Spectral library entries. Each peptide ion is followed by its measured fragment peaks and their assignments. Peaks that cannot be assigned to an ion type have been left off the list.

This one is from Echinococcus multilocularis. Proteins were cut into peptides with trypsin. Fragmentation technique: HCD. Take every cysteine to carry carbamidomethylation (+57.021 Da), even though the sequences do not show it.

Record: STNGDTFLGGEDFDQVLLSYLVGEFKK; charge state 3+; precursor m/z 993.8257
-----
- [216.097] 96 [int TN]
- [221.128] 100 [int TF-CO]
- [228.134] 72 [int QV]
- [244.092] 161 [int DQ]
- [249.123] 144 [int TF]
- [263.102] 124 [int DF]
- [274.101] 85 [int GDT]
- [275.208] 140 [y(2)]
- [276.171] 196 [int FK]
- [286.140] 85 [int VGE]
- [287.099] 165 [int NGD]
- [302.097] 79 [int GED]
- [359.120] 138 [int GGED]
- [388.146] 167 [int TNGD]
- [391.161] 75 [int FDQ]
- [422.276] 279 [y(3)]
- [457.164] 108 [b(5)-H2O]
- [458.153] 69 [b(5)-NH3]
- [475.178] 165 [b(5)]
- [506.189] 184 [int DFDQ]
- [551.318] 74 [y(4)]
- [558.214] 73 [b(6)-H2O]
- [576.227] 82 [b(6)]
- [608.340] 715 [y(5)]
- [705.279] 104 [b(7)-H2O]
- [707.406] 382 [y(6)]
- [723.297] 87 [b(7)]
- [818.368] 88 [b(8)-H2O]
- [820.495] 368 [y(7)]
- [836.378] 105 [b(8)]
- [983.559] 351 [y(8)]
- [1070.587] 999 [y(9)]
- [1129.081] 90 [y(20)++]
- [1183.669] 670 [y(10)]
- [1296.754] 730 [y(11)]
- [1395.824] 225 [y(12)]
- [1523.882] 97 [y(13)]
- [1638.896] 89 [y(14)]
-----
Reliability: 99%

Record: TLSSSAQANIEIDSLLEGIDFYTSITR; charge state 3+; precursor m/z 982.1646
-----
- [203.068] 56 [int DS]
- [215.139] 269 [b(2)]
- [225.124] 45 [int IE-H2O]
- [229.118] 95 [int ID]
- [243.134] 191 [int IE]
- [259.141] 57 [y(2)-NH3]
- [276.165] 205 [y(2)]
- [298.139] 175 [int IDS-H2O]
- [300.155] 83 [int LEG]
- [316.149] 105 [int IDS]
- [357.178] 54 [int NIE]
- [389.251] 121 [y(3)]
- [476.285] 233 [y(4)]
- [493.241] 55 [y(8)-NH3++]
- [529.259] 84 [b(6)-H2O]
- [547.275] 65 [b(6)]
- [577.331] 315 [y(5)]
- [657.320] 87 [b(7)-H2O]
- [675.323] 58 [b(7)]
- [728.354] 72 [b(8)-H2O]
- [740.395] 342 [y(6)]
- [746.365] 97 [b(8)]
- [842.389] 53 [b(9)-H2O]
- [843.381] 70 [b(9)-NH3]
- [860.409] 96 [b(9)]
- [887.459] 542 [y(7)]
- [955.477] 56 [b(10)-H2O]
- [956.468] 65 [b(10)-NH3]
- [973.491] 210 [b(10)]
- [984.471] 56 [y(8)-H2O]
- [1002.487] 932 [y(8)]
- [1085.495] 77 [b(11)-NH3]
- [1102.543] 245 [b(11)]
- [1115.572] 254 [y(9)]
- [1154.569] 52 [y(10)-H2O]
- [1155.572] 54 [y(10)-NH3]
- [1172.593] 999 [y(10)]
- [1283.615] 105 [y(11)-H2O]
- [1284.600] 61 [y(11)-NH3]
- [1301.634] 503 [y(11)]
- [1399.650] 139 [b(14)-H2O]
- [1414.718] 200 [y(12)]
-----
Reliability: 99%

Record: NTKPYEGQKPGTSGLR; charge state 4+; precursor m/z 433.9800
-----
- [136.076] 311 [Y immonium]
- [155.081] 56 [int PG]
- [158.092] 33 [y(1)-NH3]
- [175.119] 120 [y(1)]
- [186.088] 92 [int GQ]
- [188.103] 44 [a(2)]
- [212.139] 32 [int TK-H2O]
- [230.149] 32 [int TK]
- [233.128] 235 [int PY-CO]
- [261.123] 112 [int PY]
- [265.119] 59 [int YE-CO]
- [288.203] 53 [y(2)]
- [293.114] 35 [int YE]
- [297.121] 37 [int EGQ-H2O]
- [315.131] 29 [int EGQ]
- [327.165] 50 [b(3)-NH3]
- [335.188] 37 [y(7)-H2O++]
- [344.193] 102 [b(3)]
- [345.227] 159 [y(3)]
- [390.164] 74 [int PYE]
- [399.236] 45 [y(8)-H2O++]
- [408.242] 71 [y(8)++]
- [432.256] 227 [y(4)]
- [463.911] 35 [y(13)+++]
- [500.779] 97 [y(10)++]
- [533.299] 38 [y(5)]
- [556.299] 109 [y(11)-H2O++]
- [565.301] 61 [y(11)++]
- [590.325] 105 [y(6)]
- [646.834] 53 [y(12)++]
- [669.366] 114 [y(7)-H2O]
- [670.359] 56 [y(7)-NH3]
- [686.352] 32 [y(13)-H2O++]
- [686.852] 47 [y(13)-NH3++]
- [687.378] 999 [y(7)]
- [695.361] 120 [y(13)++]
- [815.470] 72 [y(8)]
-----
Reliability: 99%

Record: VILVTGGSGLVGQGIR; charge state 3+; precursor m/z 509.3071
-----
- [129.102] 54 [int VG-CO]
- [143.118] 114 [int GL-CO]
- [157.097] 31 [int VG]
- [158.093] 55 [y(1)-NH3]
- [171.113] 73 [int GL]
- [175.119] 158 [y(1)]
- [185.165] 563 [a(2)]
- [186.088] 45 [int GQ]
- [199.180] 81 [int IL-CO]
- [201.124] 72 [int VT]
- [213.160] 385 [b(2)]
- [227.175] 36 [int IL]
- [243.109] 40 [int GQG]
- [258.145] 28 [int VTG]
- [314.208] 35 [int LVT]
- [326.244] 153 [b(3)]
- [328.197] 53 [y(3)-NH3]
- [345.225] 123 [y(3)]
- [425.312] 44 [b(4)]
- [513.279] 63 [y(5)-NH3]
- [530.305] 999 [y(5)]
- [629.373] 509 [y(6)]
- [742.457] 31 [y(7)]
- [766.442] 43 [b(9)-H2O]
- [784.454] 47 [b(9)]
- [799.483] 73 [y(8)]
- [886.512] 45 [y(9)]
- [943.525] 33 [y(10)]
- [1000.547] 78 [y(11)]
- [1101.603] 91 [y(12)]
-----
Reliability: 99%

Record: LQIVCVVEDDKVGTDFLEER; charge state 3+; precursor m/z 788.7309
-----
- [175.119] 110 [y(1)]
- [185.165] 64 [int IV-CO]
- [213.160] 57 [int IV]
- [214.156] 79 [a(2)]
- [225.123] 197 [b(2)-NH3]
- [229.118] 32 [int VE]
- [232.111] 187 [int VC-CO]
- [242.150] 999 [b(2)]
- [244.129] 42 [int DK]
- [260.106] 271 [int VC]
- [304.161] 158 [y(2)]
- [341.218] 32 [int QIV]
- [355.234] 185 [b(3)]
- [359.175] 182 [int VCV]
- [373.190] 166 [int IVC]
- [433.204] 50 [y(3)]
- [454.304] 35 [b(4)]
- [458.243] 51 [int VCVV]
- [459.169] 36 [int VEDD]
- [472.259] 72 [int IVCV]
- [546.290] 33 [y(4)]
- [597.312] 34 [y(10)++]
- [654.823] 31 [y(11)++]
- [693.357] 232 [y(5)]
- [776.857] 41 [y(13)++]
- [808.384] 74 [y(6)]
- [826.396] 93 [y(14)++]
- [875.925] 56 [y(15)++]
- [909.433] 54 [y(7)]
- [947.431] 32 [y(16)-NH3++]
- [955.944] 132 [y(16)++]
- [966.453] 559 [y(8)]
- [1005.475] 126 [y(17)++]
- [1062.020] 100 [y(18)++]
- [1065.519] 263 [y(9)]
- [1193.609] 100 [y(10)]
- [1308.639] 73 [y(11)]
- [1423.668] 99 [y(12)]
- [1552.711] 125 [y(13)]
- [1651.781] 75 [y(14)]
- [1750.839] 29 [y(15)]
-----
Reliability: 99%